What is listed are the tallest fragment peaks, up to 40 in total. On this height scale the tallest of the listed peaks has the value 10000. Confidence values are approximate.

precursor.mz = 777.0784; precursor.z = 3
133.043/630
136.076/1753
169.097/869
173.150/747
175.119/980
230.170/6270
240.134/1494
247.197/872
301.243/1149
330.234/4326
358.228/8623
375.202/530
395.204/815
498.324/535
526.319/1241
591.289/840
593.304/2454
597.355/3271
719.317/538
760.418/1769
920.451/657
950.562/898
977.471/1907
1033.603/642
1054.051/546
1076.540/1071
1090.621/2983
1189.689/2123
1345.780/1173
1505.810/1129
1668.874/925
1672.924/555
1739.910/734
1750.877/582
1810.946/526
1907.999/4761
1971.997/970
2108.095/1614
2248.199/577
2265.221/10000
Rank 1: [+229.1629]-QPAAYC[+57.0215]GVVGM[+15.9949]K[+229.1629]PTYGR - secure
Elemental formula: C97[13C]8H167N25[15N]2O28S2
Theoretical neutral mass: 2328.2124 Da
Bond coverage: 11 of 16
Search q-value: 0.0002
Measured neutral mass: 2328.213 Da
Residues whose order the peaks leave open: P2-A3, V9-M11, P13-T14, Y15-G16
Peak annotations:
133.043/630 immonium C(cam)
136.076/1753 immonium Y
169.097/869 PA internal
173.150/747 ?
175.119/980 y1
230.170/6270 intact tag
240.134/1494 PAA internal
247.197/872 ?
301.243/1149 ?
330.234/4326 a1
358.228/8623 b1
375.202/530 ?
395.204/815 y3
498.324/535 a3
526.319/1241 b3
591.289/840 ?
593.304/2454 y5
597.355/3271 b4
719.317/538 ?
760.418/1769 b5
920.451/657 b6
950.562/898 y6
977.471/1907 b7
1033.603/642 y7-CH4SO
1054.051/546 ?
1076.540/1071 b8
1090.621/2983 y8-CH4SO
1189.689/2123 y9-CH4SO
1345.780/1173 y11-CH4SO
1505.810/1129 y12-CH4SO
1668.874/925 y13-CH4SO
1672.924/555 b12-CH4SO
1739.910/734 y14-CH4SO
1750.877/582 ?
1810.946/526 y15-CH4SO
1907.999/4761 y16-CH4SO
1971.997/970 y16
2108.095/1614 ?
2248.199/577 ?
2265.221/10000 ?

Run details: The sample was sourced from Staphylococcus aureus. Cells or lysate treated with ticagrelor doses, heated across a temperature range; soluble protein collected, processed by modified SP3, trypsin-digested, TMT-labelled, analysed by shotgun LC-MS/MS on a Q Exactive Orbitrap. Sample conditions: tmt mix: ticagrelor doses and temperatures (2D thermal proteome profiling). Protease used: trypsin. Run on Q Exactive.